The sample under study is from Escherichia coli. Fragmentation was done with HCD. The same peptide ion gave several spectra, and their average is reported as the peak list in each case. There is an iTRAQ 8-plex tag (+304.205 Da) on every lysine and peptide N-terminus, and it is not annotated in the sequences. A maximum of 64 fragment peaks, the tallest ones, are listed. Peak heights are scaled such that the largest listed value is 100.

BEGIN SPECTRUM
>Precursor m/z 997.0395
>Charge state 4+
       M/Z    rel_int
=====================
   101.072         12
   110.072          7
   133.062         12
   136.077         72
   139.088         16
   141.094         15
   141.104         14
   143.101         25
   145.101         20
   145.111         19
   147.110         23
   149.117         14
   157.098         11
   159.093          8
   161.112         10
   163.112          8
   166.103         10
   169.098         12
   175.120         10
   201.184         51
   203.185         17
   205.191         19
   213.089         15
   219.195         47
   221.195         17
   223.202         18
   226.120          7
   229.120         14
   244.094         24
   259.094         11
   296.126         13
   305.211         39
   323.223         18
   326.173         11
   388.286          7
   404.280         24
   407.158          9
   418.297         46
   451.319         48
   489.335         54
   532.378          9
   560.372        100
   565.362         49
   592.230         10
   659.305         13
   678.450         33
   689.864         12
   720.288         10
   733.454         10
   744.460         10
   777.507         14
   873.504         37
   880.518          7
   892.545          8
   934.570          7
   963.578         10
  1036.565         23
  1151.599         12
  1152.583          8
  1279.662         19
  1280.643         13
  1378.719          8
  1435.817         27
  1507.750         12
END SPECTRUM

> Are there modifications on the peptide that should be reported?
Yes. What should be reported: deamidation on N8.

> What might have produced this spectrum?
LAAPSEYN[+0.9840]QVEYFSNVKPDLFADVINK - firm, 99%

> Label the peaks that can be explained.
101.072 imm(Q); 136.077 imm(Y); 141.104 internal-AP-28; 169.098 internal-AP; 213.089 internal-PD; 229.120 internal-VE; 244.094 internal-N[+0.9840]Q; 305.211 whole tag; 326.173 internal-PDL; 407.158 internal-YN[+0.9840]Q; 418.297 b1; 451.319 y1; 489.335 b2; 532.378 a3; 560.372 b3; 565.362 y2; 592.230 internal-PSEYN[+0.9840]; 659.305 internal-PDLFAD; 678.450 y3; 720.288 internal-PSEYN[+0.9840]Q; 733.454 internal-SNVK; 744.460 b5; 777.507 y4; 873.504 b6; 892.545 y5; 934.570 y11^2+; 963.578 y6; 1036.565 b7; 1151.599 b8; 1152.583 b8 M+1; 1279.662 b9; 1378.719 b10; 1435.817 y10; 1507.750 b11

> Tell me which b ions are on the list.
b1, b2, b3, b5, b6, b7, b8, b9, b10 and b11.

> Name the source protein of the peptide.
Cytochrome bo(3) ubiquinol oxidase subunit 2 (cyoA, P0ABJ1), residues 254 to 280.

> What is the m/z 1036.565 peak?
The peak at m/z 1036.565 is assigned to b7, which represents the first 7 residues (LAAPSEY), charge 1+.